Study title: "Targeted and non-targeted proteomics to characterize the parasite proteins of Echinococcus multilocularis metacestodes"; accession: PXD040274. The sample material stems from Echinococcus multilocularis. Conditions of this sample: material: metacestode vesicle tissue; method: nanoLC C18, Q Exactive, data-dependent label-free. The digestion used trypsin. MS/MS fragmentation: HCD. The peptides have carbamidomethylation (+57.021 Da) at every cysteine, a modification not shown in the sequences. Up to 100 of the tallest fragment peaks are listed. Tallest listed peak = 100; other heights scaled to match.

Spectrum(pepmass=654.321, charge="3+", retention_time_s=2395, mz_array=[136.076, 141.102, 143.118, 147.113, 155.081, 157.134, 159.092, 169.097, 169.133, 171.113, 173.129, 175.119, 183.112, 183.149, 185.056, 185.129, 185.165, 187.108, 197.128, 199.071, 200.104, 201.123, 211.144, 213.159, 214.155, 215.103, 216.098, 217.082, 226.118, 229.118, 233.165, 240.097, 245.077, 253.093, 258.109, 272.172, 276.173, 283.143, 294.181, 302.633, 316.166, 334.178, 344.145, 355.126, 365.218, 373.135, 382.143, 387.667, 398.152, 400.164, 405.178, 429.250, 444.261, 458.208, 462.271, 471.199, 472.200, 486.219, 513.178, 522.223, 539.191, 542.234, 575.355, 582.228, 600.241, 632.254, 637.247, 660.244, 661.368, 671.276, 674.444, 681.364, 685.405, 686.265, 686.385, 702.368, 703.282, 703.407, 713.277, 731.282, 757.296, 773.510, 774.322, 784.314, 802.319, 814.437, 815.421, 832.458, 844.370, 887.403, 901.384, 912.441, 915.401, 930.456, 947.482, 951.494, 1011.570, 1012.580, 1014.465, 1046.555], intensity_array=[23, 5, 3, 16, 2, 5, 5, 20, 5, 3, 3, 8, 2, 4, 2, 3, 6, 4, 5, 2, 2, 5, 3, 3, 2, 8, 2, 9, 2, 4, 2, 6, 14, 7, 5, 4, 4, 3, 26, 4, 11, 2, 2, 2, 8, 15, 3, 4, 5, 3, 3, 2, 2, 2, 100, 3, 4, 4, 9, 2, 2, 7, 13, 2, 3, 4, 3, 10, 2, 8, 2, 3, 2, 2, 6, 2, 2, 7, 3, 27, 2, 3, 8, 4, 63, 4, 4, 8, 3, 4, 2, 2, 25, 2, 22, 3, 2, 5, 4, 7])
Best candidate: MEHDFAAIVDEQIPAFK, 0.99
Modified residues: none
Calculated mass: 1959.9400 Da
Bond coverage: 14 of 16
Precursor neutral mass: 1959.941 Da
Order not shown by the fragments: M1-H3
Assignments:
PA-CO internal	141.102
y1	147.113
AI-CO internal	157.134
PA internal	169.097
y3++	183.112
IP-CO internal	183.149
AI internal	185.129
IV-CO internal	185.165
VD-CO internal	187.108
IP internal	211.144
IV internal	213.159
VD internal	215.103
DE-CO internal	217.082
EQ-H2O internal	240.097
DE internal	245.077
HD internal	253.093
EQ internal	258.109
y2-H2O	276.173
y2	294.181
PAF internal	316.166
VDE internal	344.145
DEQ-H2O internal	355.126
y3	365.218
DEQ internal	373.135
b3	398.152
HDF internal	400.164
DFAA internal	405.178
IPAF internal	429.250
y4-H2O	444.261
b8++	458.208
y4	462.271
HDFA internal	471.199
DEQI internal	486.219
b4	513.178
y5	575.355
a5	632.254
b5	660.244
y6-NH3	686.385
a6	703.282
y6	703.407
b6-H2O	713.277
b6	731.282
a7	774.322
b7-H2O	784.314
b7	802.319
y7	832.458
a8	887.403
b8	915.401
y8-NH3	930.456
y8	947.482
b9	1014.465
y9	1046.555